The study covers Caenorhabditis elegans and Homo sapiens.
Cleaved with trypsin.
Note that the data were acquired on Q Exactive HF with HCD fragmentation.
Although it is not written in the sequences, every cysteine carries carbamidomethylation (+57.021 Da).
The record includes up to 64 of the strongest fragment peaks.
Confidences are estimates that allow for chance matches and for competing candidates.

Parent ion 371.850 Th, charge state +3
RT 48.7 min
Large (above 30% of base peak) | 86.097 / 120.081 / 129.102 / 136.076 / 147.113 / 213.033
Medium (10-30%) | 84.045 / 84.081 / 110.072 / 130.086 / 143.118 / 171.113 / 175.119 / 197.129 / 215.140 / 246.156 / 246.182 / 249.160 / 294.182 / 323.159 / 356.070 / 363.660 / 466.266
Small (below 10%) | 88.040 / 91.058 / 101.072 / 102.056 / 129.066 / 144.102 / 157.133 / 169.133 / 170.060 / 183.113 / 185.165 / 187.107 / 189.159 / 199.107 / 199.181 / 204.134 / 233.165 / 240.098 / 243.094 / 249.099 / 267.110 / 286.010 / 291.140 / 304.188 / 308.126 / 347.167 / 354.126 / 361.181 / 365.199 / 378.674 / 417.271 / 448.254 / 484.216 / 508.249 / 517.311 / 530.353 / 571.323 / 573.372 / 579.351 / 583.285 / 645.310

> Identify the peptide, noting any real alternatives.
1. ELPEHFDAR: 0.85
2. anything else: 0.15

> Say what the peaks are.
Imm-E-H2O = 84.045, Imm-L/I = 86.097, Imm-D = 88.040, a1 = 102.056, Imm-H = 110.072, Imm-F = 120.081, y1 = 175.119, a2 = 215.140, y2 = 246.156, y7^3 = 291.140, y5^2 = 323.159, y3 = 361.181, y6-H2O^2 = 378.674, y4 = 508.249, y5 = 645.310